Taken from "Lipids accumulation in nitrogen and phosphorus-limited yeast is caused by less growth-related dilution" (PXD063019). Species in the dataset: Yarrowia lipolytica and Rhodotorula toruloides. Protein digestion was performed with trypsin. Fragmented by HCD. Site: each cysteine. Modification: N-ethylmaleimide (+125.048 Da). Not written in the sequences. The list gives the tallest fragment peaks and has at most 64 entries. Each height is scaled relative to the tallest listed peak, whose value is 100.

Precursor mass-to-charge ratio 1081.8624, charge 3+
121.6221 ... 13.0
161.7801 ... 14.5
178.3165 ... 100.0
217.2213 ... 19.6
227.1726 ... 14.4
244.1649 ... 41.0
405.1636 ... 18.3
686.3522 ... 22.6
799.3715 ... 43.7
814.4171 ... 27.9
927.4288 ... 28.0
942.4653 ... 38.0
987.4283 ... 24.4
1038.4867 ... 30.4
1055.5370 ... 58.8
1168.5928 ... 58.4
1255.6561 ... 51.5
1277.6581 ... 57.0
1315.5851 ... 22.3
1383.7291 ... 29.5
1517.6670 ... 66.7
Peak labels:
y2 +PK	244.1649
y6	686.3522
y7 +Q	814.4171
y8 +Q	942.4653
y9 +L	1055.5370
y11 +SI	1255.6561
y12 +Q	1383.7291
b7	799.3715
b8 +Q	927.4288
b10 +QI	1168.5928
b13 +M[+15.9949]SD	1517.6670
b18 2+	1038.4867
Call: AMRDPEVQQIM[+15.9949]SDPVFQSILQQAQQDPK, 0.90
Elemental formula: C138H223N39O47S2; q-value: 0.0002; Stretches of unproven order: A1-V7, Q9-I10, M11-D13, P14-F16, A23-D26, P27-K28